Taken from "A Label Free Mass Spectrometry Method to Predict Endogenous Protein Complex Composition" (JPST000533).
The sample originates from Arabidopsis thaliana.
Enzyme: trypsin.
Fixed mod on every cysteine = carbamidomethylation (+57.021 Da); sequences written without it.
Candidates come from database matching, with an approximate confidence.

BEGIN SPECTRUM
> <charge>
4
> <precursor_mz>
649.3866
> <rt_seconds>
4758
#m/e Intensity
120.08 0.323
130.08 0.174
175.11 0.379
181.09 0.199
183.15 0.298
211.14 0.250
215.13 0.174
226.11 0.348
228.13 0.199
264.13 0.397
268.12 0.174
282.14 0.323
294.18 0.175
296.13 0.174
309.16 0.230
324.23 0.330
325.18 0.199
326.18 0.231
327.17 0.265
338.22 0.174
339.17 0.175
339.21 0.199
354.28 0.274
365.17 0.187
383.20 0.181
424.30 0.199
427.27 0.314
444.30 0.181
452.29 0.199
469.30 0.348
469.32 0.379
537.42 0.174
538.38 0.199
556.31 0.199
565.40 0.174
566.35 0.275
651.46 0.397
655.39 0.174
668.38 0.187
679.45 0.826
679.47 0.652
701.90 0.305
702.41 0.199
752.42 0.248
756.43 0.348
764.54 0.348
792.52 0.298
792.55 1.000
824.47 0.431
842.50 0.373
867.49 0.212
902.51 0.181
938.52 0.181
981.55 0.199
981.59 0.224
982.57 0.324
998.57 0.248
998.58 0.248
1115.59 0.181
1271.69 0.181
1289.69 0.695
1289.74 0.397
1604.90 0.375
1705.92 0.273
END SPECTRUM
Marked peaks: int(LPI) at 324.23 | b3-H2O at 338.22 | y3-NH3 at 427.27 | y3 at 444.30 | b4-NH3 at 452.29 | b4 at 469.32 | y4-NH3 at 556.31 | a6 at 651.46 | y5-NH3 at 655.39 | b6 at 679.45 | y12²⁺ at 701.90 | y13²⁺ at 752.42 | y6-NH3 at 756.43 | a7 at 764.54 | b7 at 792.55 | b17-H2O²⁺ at 902.51 | y8-NH3 at 981.55 | y8 at 998.57 | y11-H2O at 1271.69 | y11 at 1289.69 | y14 at 1604.90 | y15 at 1705.92
Sequence: KLNLPILPTTTIGSFPQTVELRR
Probability: 0.90
Calculated mass: 2593.4956 Da | Precursor mass error: +8.4 ppm | Precursor neutral mass: 2593.517 Da | Residues the ladder does not order: K1-L4, P5-I6, G13-F15, P16-E20, L21-R23